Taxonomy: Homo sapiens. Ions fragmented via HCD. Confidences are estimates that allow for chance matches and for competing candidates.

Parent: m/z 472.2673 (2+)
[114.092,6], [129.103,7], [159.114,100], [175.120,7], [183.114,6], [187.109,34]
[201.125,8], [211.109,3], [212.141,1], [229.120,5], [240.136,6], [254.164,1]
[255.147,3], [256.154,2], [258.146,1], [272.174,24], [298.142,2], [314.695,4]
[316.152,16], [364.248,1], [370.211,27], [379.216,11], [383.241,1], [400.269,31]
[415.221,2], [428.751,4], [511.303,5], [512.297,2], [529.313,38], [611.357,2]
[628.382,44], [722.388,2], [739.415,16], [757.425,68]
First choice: SVEVEKPR
Estimated confidence: 99%
Modifications: none
Molecular formula: C40H70N12O14
Matched intensity: 95%
Bond coverage: 7 of 7
Organism: Homo sapiens
Neutral mass: 942.520 Da
Identified fragments: 175.120 = y1, 272.174 = y2, 400.269 = y3, 529.313 = y4, 628.382 = y5, 314.695 = y5^2, 757.425 = y6, 379.216 = y6^2, 428.751 = y7^2, 187.109 = b2, 316.152 = b3, 415.221 = b4, 254.164 = y2-H2O, 255.147 = y2-NH3, 383.241 = y3-NH3, 511.303 = y4-H2O, 256.154 = y4-H2O^2, 611.357 = y5-NH3, 739.415 = y6-H2O, 370.211 = y6-H2O^2, 298.142 = b3-H2O, 159.114 = a2, 201.125 = VE-CO internal, 211.109 = VE-H2O internal, 229.120 = VE internal, 240.136 = EK-H2O internal, 258.146 = EK internal